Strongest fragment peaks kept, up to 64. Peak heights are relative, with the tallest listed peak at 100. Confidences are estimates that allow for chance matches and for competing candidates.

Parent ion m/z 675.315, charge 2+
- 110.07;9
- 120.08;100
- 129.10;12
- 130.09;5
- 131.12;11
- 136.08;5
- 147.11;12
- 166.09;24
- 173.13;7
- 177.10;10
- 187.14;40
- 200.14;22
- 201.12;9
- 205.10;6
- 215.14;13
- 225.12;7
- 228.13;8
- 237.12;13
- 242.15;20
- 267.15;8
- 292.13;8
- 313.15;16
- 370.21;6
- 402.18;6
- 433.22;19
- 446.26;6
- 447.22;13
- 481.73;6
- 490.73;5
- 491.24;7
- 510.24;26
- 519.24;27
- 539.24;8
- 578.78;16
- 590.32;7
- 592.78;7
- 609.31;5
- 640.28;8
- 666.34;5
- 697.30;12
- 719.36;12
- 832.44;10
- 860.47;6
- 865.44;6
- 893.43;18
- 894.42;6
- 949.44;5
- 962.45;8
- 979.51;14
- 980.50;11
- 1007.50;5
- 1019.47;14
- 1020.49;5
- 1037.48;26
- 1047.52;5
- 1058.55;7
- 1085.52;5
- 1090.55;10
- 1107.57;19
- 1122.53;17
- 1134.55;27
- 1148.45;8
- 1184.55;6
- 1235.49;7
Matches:
  TYHHTGPVSGFF | 99%
Modified residues: none
Elemental formula: C64H84N16O17
Intensity explained: 48%
Bonds covered: 9 of 11
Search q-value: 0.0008
Order not fixed by the main ion series: T1-Y2, P7-V8
Explained peaks:
120.08: immonium F
519.24: b(10)²⁺
510.24: b(10)-H2O²⁺
1037.48: b(10)
166.09: y(1)
893.43: b(8)
313.15: y(2)
1019.47: b(10)-H2O
237.12: a(2)
447.22: b(8)²⁺
697.30: b(6)
177.10: internal GF-CO
110.07: immonium H
640.28: b(5)
292.13: internal SGF
539.24: b(4)
962.45: b(9)-H2O
592.78: b(11)²⁺
205.10: internal GF
402.18: b(3)
481.73: b(9)-H2O²⁺
1184.55: b(11)
865.44: a(8)
490.73: b(9)²⁺
136.08: immonium Y
1085.52: y(10)

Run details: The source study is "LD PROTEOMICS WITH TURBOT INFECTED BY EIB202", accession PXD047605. Sample source (organism): Scophthalmus maximus. Sample details: material: liver lipid droplets; time: 48 hours post-injection; treatment: PBS injection (control). Proteins were cut into peptides with trypsin. Precursors were fragmented using HCD; instrument: Q Exactive HF.